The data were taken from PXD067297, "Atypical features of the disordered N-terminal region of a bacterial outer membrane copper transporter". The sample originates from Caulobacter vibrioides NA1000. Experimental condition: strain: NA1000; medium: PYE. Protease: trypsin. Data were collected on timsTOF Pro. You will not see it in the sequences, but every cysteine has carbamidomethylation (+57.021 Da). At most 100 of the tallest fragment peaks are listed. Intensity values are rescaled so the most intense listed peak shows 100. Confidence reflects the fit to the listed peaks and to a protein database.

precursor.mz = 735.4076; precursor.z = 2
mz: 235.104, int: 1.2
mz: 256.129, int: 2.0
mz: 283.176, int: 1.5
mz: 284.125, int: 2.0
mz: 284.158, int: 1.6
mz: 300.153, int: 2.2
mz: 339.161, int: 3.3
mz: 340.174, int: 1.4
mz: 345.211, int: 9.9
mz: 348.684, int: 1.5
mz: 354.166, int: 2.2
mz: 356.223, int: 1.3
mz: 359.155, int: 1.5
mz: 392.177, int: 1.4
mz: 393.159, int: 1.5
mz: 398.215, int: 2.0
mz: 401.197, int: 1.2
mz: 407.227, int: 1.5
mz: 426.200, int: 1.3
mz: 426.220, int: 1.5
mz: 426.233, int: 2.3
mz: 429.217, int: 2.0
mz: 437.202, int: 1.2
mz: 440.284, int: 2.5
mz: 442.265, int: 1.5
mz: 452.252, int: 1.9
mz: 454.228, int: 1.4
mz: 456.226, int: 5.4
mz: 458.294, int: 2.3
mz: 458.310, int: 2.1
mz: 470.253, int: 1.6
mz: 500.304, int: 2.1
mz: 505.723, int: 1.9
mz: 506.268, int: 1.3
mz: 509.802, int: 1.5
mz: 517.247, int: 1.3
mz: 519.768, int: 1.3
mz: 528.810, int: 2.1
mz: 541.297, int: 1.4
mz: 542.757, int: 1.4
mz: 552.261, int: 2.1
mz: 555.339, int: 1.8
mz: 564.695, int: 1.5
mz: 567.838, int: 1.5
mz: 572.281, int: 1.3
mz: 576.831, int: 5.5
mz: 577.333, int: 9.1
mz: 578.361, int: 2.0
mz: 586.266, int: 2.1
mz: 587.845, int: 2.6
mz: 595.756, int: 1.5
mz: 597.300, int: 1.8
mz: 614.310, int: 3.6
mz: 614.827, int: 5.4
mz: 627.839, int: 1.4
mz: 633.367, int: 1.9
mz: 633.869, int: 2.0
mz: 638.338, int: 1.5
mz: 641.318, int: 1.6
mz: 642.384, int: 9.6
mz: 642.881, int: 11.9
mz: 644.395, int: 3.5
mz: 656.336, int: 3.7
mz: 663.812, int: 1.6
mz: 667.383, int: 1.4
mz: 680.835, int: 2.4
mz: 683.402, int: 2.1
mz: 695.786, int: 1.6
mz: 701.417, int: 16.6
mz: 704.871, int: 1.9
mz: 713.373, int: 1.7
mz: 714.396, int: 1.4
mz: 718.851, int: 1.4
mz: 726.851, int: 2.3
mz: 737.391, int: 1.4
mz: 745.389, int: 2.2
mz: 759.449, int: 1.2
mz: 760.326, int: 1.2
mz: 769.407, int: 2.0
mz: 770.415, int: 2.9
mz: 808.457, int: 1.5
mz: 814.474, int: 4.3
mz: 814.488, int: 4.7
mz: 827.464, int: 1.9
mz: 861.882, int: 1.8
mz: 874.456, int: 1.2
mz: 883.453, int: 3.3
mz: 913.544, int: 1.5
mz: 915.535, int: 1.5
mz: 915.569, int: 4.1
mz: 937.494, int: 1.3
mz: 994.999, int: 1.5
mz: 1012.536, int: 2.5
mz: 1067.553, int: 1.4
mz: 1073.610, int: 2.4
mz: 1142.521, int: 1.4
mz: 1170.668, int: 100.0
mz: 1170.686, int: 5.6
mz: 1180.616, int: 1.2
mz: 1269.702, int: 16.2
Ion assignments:
* 256.129 = internal-PGT
* 300.153 = b3
* 345.211 = y3
* 426.233 = a5
* 437.202 = b5-NH3
* 440.284 = y4-H2O
* 454.228 = b5
* 458.294 = y4
* 576.831 = y12-H2O 2+
* 577.333 = y12-NH3 2+
* 633.367 = y13-H2O 2+
* 633.869 = y13-NH3 2+
* 642.384 = y13 2+
* 642.881 = y13 2+ 13C
* 644.395 = y6
* 683.402 = y7-H2O
* 701.417 = y7
* 769.407 = b8
* 814.488 = y8
* 915.535 = y9
* 1012.536 = b11
* 1073.610 = y11
* 1170.668 = y12
Rank 1: AN[Deamidated]IPGTTLGSVLPTK (95%)
Modifications: deamidation on N2 | Elemental formula: C65H112N16O22 | Mass error: -8.9 ppm | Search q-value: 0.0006 | Protein's organism: Caulobacter vibrioides | Order taken from the database: A1-N2, S10-V11, P13-K15